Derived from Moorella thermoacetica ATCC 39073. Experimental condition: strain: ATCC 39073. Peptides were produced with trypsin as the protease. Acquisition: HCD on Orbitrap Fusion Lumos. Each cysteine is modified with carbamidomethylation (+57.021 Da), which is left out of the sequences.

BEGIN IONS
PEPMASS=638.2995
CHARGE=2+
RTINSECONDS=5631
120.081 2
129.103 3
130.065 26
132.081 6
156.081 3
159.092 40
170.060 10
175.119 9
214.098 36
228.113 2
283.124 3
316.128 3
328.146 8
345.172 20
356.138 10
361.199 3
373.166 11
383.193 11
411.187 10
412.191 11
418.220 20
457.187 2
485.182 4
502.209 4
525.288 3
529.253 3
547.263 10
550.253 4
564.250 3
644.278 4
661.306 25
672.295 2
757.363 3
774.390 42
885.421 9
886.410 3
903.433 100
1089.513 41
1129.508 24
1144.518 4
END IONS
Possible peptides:
- WWELNEGWR [firm, 99%]
Modifications: none; Monoisotopic mass: 1274.5833 Da; Share of listed intensity explained: 65%; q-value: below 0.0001; Neutral mass: 1274.584 Da; Stretches of unproven order: none
Peak annotations:
- imm. W, 159.092
- y1, 175.119
- int WE, 316.128
- a2, 345.172
- y2, 361.199
- b2, 373.166
- y3, 418.220
- b3, 502.209
- y4-H2O, 529.253
- y4, 547.263
- y5-NH3, 644.278
- y5, 661.306
- y6-NH3, 757.363
- y6, 774.390
- y7-H2O, 885.421
- y7-NH3, 886.410
- y7, 903.433
- y8, 1089.513